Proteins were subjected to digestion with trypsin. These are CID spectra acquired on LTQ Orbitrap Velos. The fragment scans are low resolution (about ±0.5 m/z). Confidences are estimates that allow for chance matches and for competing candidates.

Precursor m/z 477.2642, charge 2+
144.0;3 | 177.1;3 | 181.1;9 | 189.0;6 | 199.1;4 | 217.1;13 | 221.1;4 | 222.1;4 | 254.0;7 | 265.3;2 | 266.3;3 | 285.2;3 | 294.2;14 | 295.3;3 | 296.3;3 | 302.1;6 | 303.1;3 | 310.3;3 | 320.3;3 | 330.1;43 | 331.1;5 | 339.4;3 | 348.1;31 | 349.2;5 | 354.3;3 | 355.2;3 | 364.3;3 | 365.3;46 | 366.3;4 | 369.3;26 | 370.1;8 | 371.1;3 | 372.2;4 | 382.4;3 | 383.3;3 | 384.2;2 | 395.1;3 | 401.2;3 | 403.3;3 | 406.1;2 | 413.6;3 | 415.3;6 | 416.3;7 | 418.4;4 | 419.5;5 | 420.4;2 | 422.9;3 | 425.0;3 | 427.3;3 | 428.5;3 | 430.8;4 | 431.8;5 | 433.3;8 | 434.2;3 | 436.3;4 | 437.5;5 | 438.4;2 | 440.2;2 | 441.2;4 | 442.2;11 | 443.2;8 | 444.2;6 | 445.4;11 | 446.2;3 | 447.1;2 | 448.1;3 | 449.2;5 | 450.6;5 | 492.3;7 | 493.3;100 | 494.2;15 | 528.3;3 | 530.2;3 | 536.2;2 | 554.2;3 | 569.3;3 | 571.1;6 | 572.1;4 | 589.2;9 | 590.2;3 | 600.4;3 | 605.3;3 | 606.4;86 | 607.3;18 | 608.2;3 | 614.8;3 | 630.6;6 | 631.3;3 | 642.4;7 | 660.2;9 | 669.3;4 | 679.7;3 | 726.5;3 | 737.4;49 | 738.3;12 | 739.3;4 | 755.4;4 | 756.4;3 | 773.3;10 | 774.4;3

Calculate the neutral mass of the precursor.
It comes to 952.514 Da, via (m/z − 1.00728) × 2.

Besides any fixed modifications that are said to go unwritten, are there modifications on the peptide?
Modified: yes (a heavy SILAC label on R8).

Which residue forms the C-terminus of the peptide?
The residue is arginine (R).

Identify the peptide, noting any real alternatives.
DTMLQALR(+6.02), 99%

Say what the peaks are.
181.1: y1, 189.0: a2, 199.1: b2-H2O, 217.1: b2, 294.2: y2, 330.1: b3-H2O, 348.1: b3, 365.3: y3, 366.3: y3 iso1, 369.3: y6^2+, 493.3: y4, 494.2: y4 iso1, 589.2: b5, 590.2: b5 iso1, 606.4: y5, 607.3: y5 iso1, 660.2: b6, 737.4: y6, 738.3: y6 iso1, 773.3: b7, 774.4: b7 iso1

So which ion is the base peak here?
Identity of m/z 493.3: y4 - the last 4 residues (QALR), charge 1+.

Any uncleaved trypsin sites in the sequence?
Missed cleavages: none.